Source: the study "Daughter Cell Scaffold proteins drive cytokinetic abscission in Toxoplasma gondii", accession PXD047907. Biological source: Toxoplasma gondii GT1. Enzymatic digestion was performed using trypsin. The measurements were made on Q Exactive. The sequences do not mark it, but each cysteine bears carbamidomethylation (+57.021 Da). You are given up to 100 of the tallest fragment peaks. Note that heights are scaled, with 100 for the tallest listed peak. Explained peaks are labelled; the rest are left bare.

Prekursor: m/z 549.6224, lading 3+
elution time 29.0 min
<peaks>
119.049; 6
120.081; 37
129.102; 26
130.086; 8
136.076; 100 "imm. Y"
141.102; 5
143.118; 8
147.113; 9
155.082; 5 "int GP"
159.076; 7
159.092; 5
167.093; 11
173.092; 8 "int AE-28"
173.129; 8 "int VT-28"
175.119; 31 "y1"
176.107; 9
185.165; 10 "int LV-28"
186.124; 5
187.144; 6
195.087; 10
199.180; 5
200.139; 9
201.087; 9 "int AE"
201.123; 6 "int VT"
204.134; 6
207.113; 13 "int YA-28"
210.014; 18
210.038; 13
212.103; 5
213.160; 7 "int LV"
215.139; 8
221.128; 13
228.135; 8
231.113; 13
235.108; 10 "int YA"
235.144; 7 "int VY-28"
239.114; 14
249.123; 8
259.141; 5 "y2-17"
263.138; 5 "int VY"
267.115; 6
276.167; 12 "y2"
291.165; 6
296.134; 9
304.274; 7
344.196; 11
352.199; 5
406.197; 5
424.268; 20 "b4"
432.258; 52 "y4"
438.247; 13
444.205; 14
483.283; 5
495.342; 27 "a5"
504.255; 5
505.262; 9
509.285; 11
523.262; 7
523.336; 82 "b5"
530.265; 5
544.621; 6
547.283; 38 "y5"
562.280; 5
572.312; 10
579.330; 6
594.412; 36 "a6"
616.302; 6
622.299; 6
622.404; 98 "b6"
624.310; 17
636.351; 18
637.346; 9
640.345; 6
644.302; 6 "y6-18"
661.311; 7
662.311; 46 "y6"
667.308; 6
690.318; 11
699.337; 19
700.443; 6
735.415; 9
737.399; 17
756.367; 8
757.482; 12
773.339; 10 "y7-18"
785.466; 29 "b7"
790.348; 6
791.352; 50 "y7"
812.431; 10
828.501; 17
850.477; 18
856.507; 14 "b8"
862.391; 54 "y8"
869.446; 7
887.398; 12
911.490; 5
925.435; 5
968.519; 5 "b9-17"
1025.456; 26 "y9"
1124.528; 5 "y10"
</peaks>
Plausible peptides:
#1 RGPLVVYAEDN[Deamidated]GVTR (0.99)
Modified residues: deamidation on N11
Formula: C71H115N21O24
Mass error: +1.8 ppm
Matched intensity: 56%
Bond coverage: 10 of 14
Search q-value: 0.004
From protein: Ribosomal protein RPL4 (TGGT1_309120, A0A125YTR1)
Precursor neutral mass: 1645.845 Da
Order taken from the database: R1-L4, G12-V13